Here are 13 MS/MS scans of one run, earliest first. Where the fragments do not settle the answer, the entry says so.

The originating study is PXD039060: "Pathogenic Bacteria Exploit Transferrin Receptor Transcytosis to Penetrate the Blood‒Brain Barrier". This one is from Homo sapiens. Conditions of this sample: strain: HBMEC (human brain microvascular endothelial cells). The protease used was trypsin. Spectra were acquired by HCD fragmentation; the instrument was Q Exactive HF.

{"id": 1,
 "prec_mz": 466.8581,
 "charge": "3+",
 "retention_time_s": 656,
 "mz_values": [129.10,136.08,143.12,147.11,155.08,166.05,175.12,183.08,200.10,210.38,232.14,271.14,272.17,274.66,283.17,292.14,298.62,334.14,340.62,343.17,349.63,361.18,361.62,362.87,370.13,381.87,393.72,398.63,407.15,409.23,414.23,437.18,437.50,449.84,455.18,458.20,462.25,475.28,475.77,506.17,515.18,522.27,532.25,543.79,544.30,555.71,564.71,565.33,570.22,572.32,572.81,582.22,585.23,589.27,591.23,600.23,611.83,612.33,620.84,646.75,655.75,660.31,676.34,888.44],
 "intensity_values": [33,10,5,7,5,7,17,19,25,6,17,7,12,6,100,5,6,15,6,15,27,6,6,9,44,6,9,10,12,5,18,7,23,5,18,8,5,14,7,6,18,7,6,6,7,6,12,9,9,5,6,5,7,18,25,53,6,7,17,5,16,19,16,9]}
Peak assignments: 175.12 [y1]; 232.14 [y2]; 361.18 [y3]; 532.25 [y5]; 589.27 [y6]; 660.31 [y7]; 407.15 [y8++]; 515.18 [y10++]; 564.71 [y11++]; 600.23 [y12++]; 200.10 [b2]; 271.14 [b3]; 343.17 [y3-H2O]; 458.20 [y4-NH3]; 398.63 [y8-NH3++]; 506.17 [y10-H2O++]; 555.71 [y11-H2O++]; 591.23 [y12-H2O++]; 655.75 [y13-NH3++]; 183.08 [b2-NH3]
Leading candidate: AQAVSEDAGGNEGR + a calcium ion in place of two protons (+37.947 Da) (site open), probability 90%

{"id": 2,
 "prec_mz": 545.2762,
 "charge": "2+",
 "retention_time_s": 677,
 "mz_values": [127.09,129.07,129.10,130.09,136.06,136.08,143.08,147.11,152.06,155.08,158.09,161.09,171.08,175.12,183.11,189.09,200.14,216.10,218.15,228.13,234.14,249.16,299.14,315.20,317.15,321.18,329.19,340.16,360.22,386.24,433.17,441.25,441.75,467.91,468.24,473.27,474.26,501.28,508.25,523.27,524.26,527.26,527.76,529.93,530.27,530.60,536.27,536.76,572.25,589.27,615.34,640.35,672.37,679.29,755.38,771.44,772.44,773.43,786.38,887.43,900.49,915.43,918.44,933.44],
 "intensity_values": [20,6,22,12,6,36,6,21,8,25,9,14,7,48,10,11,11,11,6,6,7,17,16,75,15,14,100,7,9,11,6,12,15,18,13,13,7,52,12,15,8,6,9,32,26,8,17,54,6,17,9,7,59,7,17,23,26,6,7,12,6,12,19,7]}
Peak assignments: 175.12 [y1]; 501.28 [y5]; 329.19 [y6++]; 468.24 [y8++]; 155.08 [b2]; 433.17 [b4]; 589.27 [b5]; 915.43 [b9]; 158.09 [y1-NH3]; 640.35 [y6-NH3]; 755.38 [y7-NH3]; 918.44 [y8-NH3]; 508.25 [y9-NH3++]; 572.25 [b5-NH3]; 127.09 [a2]; 887.43 [a9]; 536.27 [precursor-H2O++]; 536.76 [precursor-NH3++]; 136.08 [imm(Y)]
Leading candidate: GPYDRPGTAR, probability 65%

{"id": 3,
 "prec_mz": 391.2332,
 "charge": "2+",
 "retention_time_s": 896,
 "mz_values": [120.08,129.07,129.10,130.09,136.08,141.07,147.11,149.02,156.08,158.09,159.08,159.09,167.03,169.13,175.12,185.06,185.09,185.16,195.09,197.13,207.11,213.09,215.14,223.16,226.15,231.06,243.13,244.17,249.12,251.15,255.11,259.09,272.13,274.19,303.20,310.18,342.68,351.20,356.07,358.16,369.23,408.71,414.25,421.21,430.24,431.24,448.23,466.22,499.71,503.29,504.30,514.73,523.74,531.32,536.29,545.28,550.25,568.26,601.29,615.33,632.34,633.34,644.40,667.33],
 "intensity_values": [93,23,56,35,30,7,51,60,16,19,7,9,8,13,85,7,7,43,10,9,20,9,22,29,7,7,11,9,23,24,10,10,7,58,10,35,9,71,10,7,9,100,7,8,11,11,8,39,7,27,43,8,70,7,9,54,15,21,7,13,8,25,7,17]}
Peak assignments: 147.11 [y1]; 303.20 [y3]; 531.32 [y5]; 644.40 [y6]; 251.15 [b2]; 536.29 [b5]; 129.10 [y1-H2O]; 130.09 [y1-NH3]; 223.16 [a2]
Leading candidate: HIIDGVK, probability 55%; alternatively HIGEVVK, probability 5%
The fragments do not clearly separate these candidates.

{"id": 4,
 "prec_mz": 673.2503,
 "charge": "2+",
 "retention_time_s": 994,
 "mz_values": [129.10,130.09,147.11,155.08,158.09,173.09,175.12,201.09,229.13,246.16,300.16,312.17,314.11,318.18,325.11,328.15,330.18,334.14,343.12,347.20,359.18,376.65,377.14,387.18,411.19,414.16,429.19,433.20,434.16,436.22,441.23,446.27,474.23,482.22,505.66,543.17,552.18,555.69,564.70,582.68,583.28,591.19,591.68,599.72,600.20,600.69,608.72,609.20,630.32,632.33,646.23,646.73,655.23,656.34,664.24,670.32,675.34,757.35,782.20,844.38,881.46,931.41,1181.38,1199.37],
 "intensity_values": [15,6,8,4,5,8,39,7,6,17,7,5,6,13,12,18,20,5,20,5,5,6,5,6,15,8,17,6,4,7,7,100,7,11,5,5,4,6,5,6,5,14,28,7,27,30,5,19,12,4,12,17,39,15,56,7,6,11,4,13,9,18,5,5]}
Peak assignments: 147.11 [y1]; 318.18 [y3]; 433.20 [y4]; 675.34 [y6]; 608.72 [y11++]; 201.09 [b2]; 1199.37 [b11]; 129.10 [y1-H2O]; 130.09 [y1-NH3]; 434.16 [y8-H2O++]; 564.70 [y10-NH3++]; 599.72 [y11-H2O++]; 314.11 [b3-H2O]; 782.20 [b7-H2O]; 1181.38 [b11-H2O]; 173.09 [a2]; 664.24 [precursor-H2O++]
Leading candidate: EAMEDGEIDGNK and a calcium ion in place of two protons (+37.947 Da), position not fixed by the fragments, probability 75%

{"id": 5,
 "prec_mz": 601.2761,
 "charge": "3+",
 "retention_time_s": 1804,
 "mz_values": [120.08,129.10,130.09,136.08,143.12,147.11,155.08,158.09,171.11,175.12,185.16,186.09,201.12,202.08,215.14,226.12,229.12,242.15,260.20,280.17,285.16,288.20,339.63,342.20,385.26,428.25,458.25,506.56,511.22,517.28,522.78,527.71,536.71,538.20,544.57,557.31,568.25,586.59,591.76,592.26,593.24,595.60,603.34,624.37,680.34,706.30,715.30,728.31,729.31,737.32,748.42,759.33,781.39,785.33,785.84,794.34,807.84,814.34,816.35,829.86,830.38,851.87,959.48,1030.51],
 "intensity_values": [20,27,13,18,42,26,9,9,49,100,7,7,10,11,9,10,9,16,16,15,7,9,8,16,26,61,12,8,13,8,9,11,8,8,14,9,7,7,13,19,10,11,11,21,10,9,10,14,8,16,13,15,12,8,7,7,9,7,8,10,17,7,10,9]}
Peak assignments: 175.12 [y1]; 517.28 [y4]; 680.34 [y5]; 781.39 [y6]; 759.33 [y13++]; 506.56 [y13+++]; 816.35 [y14++]; 544.57 [y14+++]; 851.87 [y15++]; 171.11 [b2]; 285.16 [b3]; 158.09 [y1-NH3]; 807.84 [y14-NH3++]; 143.12 [a2]; 595.60 [precursor-NH3+++]; 136.08 [imm(Y)]
Leading candidate: VANPSGNLTETYVQDR, carrying a potassium ion in place of a proton (+37.956 Da) at an undetermined site, probability 40%

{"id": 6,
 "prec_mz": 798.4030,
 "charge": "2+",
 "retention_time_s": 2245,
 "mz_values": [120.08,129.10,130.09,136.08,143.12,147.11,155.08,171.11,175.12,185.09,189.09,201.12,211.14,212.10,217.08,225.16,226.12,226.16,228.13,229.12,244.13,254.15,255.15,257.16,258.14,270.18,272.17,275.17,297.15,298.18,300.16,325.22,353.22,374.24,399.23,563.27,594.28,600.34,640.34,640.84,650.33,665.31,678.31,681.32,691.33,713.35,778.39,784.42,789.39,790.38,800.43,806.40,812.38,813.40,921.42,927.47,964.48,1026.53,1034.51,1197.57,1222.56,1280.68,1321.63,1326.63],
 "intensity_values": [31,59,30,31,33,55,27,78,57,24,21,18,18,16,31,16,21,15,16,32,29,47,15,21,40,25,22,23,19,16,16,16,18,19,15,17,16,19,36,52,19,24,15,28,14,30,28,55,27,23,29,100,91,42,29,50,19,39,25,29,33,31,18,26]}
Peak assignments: 147.11 [y1]; 275.17 [y2]; 374.24 [y3]; 600.34 [y5]; 784.42 [y7]; 921.42 [y8]; 1034.51 [y9]; 1197.57 [y10]; 1326.63 [y11]; 713.35 [y12++]; 171.11 [b2]; 270.18 [b3]; 399.23 [b4]; 812.38 [b7]; 1222.56 [b11]; 1321.63 [b12]; 129.10 [y1-H2O]; 130.09 [y1-NH3]; 257.16 [y2-H2O]; 258.14 [y2-NH3]; 143.12 [a2]; 789.39 [precursor-H2O++]; 300.16 [internal-AVE]; 136.08 [imm(Y)]
Leading candidate: VAVEYLDPSPEVQK plus a sodium ion in place of a proton (+21.982 Da), site not determined, probability 90%

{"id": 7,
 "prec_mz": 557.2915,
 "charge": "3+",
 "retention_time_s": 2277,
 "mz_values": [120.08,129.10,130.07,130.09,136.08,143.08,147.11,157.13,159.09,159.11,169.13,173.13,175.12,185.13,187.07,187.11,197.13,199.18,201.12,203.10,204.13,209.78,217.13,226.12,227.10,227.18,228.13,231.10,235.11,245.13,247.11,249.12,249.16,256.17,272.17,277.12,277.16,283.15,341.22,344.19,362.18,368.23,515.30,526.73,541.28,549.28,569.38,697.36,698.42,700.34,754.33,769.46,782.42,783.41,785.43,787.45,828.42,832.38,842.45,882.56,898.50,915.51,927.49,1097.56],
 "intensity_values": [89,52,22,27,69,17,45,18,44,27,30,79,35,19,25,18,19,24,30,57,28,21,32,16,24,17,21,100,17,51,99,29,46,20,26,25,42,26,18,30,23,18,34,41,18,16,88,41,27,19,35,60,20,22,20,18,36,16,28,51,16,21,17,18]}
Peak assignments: 147.11 [y1]; 697.36 [y7]; 1097.56 [y11]; 143.08 [b2]; 256.17 [b3]; 129.10 [y1-H2O]; 130.09 [y1-NH3]; 226.12 [y4-NH3++]
Leading candidate: AALMSVADTLGTAHSPK, probability 80%

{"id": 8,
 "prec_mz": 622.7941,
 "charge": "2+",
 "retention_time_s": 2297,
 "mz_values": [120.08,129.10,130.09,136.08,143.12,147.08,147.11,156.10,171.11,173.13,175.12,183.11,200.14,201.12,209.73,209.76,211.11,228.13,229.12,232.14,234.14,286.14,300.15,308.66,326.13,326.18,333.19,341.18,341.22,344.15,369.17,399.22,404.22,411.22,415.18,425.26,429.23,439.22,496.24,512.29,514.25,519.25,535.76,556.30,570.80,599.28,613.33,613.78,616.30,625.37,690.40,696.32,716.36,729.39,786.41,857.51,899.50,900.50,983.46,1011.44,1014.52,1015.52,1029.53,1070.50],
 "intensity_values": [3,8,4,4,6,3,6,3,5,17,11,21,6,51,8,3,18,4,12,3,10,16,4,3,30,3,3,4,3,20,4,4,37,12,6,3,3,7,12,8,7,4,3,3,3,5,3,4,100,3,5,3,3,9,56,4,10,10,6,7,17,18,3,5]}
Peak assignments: none made
Leading candidate: no peptide assigned

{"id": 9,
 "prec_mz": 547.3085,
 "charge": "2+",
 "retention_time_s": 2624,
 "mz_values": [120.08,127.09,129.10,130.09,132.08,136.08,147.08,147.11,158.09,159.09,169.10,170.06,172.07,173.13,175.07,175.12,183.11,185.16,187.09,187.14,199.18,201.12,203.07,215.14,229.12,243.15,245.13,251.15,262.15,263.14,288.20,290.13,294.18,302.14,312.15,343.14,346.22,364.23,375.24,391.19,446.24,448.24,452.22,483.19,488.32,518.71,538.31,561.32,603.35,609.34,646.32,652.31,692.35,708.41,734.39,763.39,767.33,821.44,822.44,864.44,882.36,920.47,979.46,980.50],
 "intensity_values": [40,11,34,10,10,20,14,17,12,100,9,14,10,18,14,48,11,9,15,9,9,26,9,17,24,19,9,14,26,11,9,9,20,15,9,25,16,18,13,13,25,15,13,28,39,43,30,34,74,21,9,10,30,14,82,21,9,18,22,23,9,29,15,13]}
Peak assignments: 147.11 [y1]; 294.18 [y2]; 538.31 [y4]; 609.34 [y5]; 708.41 [y6]; 201.12 [b2]; 129.10 [y1-H2O]; 130.09 [y1-NH3]; 183.11 [b2-H2O]; 173.13 [a2]; 120.08 [imm(F)]
Leading candidate: ISNAVAPFFK, probability 95%

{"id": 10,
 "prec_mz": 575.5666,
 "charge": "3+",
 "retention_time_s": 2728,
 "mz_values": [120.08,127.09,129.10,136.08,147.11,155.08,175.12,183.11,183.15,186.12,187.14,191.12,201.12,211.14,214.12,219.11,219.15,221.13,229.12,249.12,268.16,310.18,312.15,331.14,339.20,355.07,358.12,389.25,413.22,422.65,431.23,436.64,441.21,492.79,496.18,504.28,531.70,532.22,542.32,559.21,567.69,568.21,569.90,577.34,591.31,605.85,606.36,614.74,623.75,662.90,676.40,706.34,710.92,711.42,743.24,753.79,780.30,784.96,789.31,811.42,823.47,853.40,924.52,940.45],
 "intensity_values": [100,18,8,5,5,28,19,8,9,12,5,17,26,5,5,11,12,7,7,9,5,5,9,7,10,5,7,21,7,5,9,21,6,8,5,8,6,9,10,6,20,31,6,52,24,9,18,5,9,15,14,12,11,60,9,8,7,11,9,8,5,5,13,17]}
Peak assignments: 175.12 [y1]; 389.25 [y3]; 504.28 [y4]; 591.31 [y5]; 706.34 [y6]; 853.40 [y7]; 623.75 [y10++]; 753.79 [y12++]; 789.31 [y13++]; 219.11 [b2]; 743.24 [b6]; 186.12 [y3-H2O++]; 614.74 [y10-H2O++]; 780.30 [y13-H2O++]; 191.12 [a2]; 120.08 [imm(F)]
Leading candidate: FAMEPEEFDSDTLR and a calcium ion in place of two protons (+37.947 Da), position not fixed by the fragments, probability 90%

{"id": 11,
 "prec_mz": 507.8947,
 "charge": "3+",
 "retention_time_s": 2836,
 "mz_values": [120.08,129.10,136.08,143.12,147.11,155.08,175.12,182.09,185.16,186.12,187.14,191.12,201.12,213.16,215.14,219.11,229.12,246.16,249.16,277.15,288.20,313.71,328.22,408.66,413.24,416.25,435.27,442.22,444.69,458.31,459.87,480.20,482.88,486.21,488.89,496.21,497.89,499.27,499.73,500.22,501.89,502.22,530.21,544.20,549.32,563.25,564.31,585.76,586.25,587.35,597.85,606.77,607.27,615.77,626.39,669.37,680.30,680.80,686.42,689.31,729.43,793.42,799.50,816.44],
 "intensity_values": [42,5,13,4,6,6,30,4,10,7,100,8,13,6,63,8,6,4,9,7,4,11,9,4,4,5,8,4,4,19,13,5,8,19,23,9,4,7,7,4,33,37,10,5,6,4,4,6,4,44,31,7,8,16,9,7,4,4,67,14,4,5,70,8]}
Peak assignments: 175.12 [y1]; 288.20 [y2]; 435.27 [y3]; 564.31 [y4]; 615.77 [y10++]; 689.31 [y11++]; 459.87 [y11+++]; 488.89 [y12+++]; 563.25 [y9-H2O++]; 606.77 [y10-H2O++]; 607.27 [y10-NH3++]; 680.30 [y11-H2O++]; 680.80 [y11-NH3++]; 501.89 [precursor-H2O+++]; 120.08 [imm(F)]; 502.22 [precursor-H2O+++ iso1]
Leading candidate: GSFSEQGINEFLR with a calcium ion in place of two protons (+37.947 Da); the site is not settled, probability 70%

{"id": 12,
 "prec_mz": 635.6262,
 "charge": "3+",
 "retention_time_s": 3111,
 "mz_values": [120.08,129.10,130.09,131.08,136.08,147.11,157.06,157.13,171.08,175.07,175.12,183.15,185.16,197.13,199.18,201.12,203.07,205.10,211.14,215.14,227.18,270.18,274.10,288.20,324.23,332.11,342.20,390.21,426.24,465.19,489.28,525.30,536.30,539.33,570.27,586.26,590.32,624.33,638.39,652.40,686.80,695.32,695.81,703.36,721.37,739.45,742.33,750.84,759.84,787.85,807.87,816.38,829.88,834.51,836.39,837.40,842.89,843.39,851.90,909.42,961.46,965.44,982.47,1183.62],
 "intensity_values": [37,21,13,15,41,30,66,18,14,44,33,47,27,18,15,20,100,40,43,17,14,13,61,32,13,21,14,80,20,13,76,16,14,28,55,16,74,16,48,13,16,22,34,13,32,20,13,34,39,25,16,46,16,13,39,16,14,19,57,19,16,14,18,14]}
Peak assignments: 147.11 [y1]; 759.84 [y12++]; 816.38 [y13++]; 851.90 [y14++]; 909.42 [y15++]; 203.07 [b2]; 274.10 [b3]; 129.10 [y1-H2O]; 130.09 [y1-NH3]; 750.84 [y12-H2O++]; 807.87 [y13-NH3++]; 842.89 [y14-H2O++]; 843.39 [y14-NH3++]; 175.07 [a2]; 120.08 [imm(F)]; 136.08 [imm(Y)]
Leading candidate: SDALETLGFLNHYQMK with a potassium ion in place of a proton (+37.956 Da); the site is not settled, probability 40%

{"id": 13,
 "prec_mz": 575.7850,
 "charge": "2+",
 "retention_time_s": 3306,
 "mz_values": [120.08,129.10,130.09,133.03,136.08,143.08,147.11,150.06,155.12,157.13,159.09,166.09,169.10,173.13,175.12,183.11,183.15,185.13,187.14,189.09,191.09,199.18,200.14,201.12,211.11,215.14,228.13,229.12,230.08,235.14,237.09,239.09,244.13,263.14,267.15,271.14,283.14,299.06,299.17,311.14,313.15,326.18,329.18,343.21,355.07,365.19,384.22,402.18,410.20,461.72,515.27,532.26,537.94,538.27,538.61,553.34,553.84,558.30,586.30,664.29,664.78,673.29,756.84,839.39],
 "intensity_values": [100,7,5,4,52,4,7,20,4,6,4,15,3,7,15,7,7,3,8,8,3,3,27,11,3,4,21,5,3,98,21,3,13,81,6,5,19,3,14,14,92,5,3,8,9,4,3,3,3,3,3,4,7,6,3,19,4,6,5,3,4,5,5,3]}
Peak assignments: 150.06 [y1]; 237.09 [y2]; 228.13 [b2]; 299.17 [b3]; 586.30 [b6]; 211.11 [b2-NH3]; 200.14 [a2]
Leading candidate: NLAMGVNLTSM, probability 70%